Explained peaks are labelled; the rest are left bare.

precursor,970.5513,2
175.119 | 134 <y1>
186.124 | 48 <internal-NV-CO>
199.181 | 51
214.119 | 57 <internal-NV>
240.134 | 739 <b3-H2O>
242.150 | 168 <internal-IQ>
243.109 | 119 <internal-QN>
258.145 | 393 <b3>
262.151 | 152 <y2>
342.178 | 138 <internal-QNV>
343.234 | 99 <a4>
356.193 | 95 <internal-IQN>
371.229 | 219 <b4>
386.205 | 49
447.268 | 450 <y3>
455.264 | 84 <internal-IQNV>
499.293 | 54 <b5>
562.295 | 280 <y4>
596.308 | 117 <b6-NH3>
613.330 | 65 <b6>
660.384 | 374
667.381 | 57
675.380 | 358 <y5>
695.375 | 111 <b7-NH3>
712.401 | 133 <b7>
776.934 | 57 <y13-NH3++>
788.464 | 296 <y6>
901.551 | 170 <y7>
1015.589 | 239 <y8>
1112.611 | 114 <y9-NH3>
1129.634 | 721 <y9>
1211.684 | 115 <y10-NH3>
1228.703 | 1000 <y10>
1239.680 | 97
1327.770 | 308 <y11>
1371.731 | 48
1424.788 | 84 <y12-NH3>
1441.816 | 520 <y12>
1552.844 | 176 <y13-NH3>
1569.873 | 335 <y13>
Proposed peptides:
1. GSIIQNVVNNLIIDK(cam)SR, 90%
Mods: carbamidomethylation on K15 | Molecular formula: C83H146N26O27 | Calculated monoisotopic mass: 1939.0851 Da | Mass error: +1.5 ppm | Bond coverage: 14 of 16

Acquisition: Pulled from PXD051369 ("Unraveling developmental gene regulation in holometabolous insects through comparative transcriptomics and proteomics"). The sample was prepared from Bombyx mori. Sample conditions: material: whole animal; time: egg, freshly laid (white); stage: egg. Proteins were digested with trypsin. Fragmentation: HCD; instrument: Orbitrap Exploris 480.